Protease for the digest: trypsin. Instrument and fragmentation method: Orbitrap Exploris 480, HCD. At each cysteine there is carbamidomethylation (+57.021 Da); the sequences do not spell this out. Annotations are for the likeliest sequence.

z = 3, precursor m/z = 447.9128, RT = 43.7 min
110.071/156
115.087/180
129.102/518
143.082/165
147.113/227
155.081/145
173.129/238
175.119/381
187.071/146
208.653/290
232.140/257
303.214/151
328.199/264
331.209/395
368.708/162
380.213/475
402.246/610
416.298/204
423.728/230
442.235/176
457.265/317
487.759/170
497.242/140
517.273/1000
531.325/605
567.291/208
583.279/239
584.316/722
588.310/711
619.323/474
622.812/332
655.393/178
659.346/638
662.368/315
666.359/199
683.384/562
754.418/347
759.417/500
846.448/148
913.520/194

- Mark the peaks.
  [(115.087, "AA-CO internal"), (143.082, "AA internal"), (175.119, "y(1)"), (187.071, "DA internal"), (232.140, "y(2)"), (331.209, "y(3)"), (368.708, "b(7)-H2O++"), (402.246, "y(4)"), (442.235, "parent-NH3+++"), (517.273, "y(5)"), (567.291, "b(5)-NH3"), (584.316, "b(5)"), (588.310, "y(6)"), (655.393, "a(6)"), (659.346, "y(7)"), (666.359, "b(6)-NH3"), (683.384, "b(6)"), (754.418, "b(7)")]

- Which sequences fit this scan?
  1) QLRDAVAADAVGR, probability 0.99

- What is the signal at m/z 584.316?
  m/z 584.316 represents b(5), namely the first 5 residues (QLRDA), charge 1+.

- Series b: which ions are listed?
  b5, b6 and b7.